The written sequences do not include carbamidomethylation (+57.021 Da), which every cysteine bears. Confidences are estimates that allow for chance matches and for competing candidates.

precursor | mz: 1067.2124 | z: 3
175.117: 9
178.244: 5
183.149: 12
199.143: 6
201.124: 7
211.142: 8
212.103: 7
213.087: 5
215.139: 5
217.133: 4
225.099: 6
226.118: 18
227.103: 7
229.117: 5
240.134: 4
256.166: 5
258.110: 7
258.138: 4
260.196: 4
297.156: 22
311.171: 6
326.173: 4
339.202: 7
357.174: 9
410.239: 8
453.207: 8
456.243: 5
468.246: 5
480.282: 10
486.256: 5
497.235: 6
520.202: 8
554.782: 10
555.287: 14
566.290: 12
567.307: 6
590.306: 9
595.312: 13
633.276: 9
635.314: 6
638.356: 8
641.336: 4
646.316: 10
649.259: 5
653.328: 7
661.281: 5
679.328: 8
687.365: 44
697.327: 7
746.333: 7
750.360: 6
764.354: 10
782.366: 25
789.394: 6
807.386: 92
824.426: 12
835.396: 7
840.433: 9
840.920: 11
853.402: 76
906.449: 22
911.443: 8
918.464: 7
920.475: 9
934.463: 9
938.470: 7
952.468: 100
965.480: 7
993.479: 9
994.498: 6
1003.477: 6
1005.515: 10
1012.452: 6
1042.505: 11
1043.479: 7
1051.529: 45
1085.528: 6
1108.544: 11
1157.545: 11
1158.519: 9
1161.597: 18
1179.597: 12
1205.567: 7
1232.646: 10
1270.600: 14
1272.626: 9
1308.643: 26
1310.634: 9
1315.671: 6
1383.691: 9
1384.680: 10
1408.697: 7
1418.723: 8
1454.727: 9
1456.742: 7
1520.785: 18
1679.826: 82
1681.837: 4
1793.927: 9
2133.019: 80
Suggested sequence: HSVELSEAVVGAEVLPQALLDMSHPDQTVK (secure)
Chemical formula: C139H227N37O47S; Calculated mass: 3198.6231 Da; Precursor mass error: -2.4 ppm; Intensity explained: 63%; Backbone bonds with an ion: 21 of 29; Neutral mass: 3198.615 Da; Order not fixed by the main ion series: H1-S2, V3-E4, V14-L15, P16-Q17, D26-K30
Explained peaks: 590.306 = y5, 687.365 = y6, 824.426 = y7, 911.443 = y8, 1042.505 = y9, 1157.545 = y10, 1270.600 = y11, 1383.691 = y12, 1454.727 = y13, 1679.826 = y15, 840.433 = y15²⁺, 225.099 = b2, 453.207 = b4, 566.290 = b5, 653.328 = b6, 782.366 = b7, 853.402 = b8, 952.468 = b9, 1051.529 = b10, 1108.544 = b11, 554.782 = b11²⁺, 1179.597 = b12, 1308.643 = b13, 1520.785 = b15, 807.386 = y7-NH3, 635.314 = b6-H2O, 764.354 = b7-H2O, 835.396 = b8-H2O, 934.463 = b9-H2O, 1161.597 = b12-H2O, 183.149 = LP-CO internal, 199.143 = VV internal, 201.124 = LS internal, 211.142 = LP internal, 213.087 = PD internal, 226.118 = PQ internal, 229.117 = VE internal, 256.166 = VVG internal, 258.110 = GAE internal, 297.156 = PQA internal, 339.202 = LPQ internal, 357.174 = VGAE internal, 410.239 = LPQA internal

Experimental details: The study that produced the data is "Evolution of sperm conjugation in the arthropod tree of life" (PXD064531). Recorded for this sample: organism: Cuerna striata; material: spermatostyles (pooled from several males); extract: SDS-PAGE gel slice, in-gel tryptic digest; fraction: gel slice 2. Protease for the digest: trypsin. The mass spectrometer used for acquisition was Orbitrap Fusion Lumos.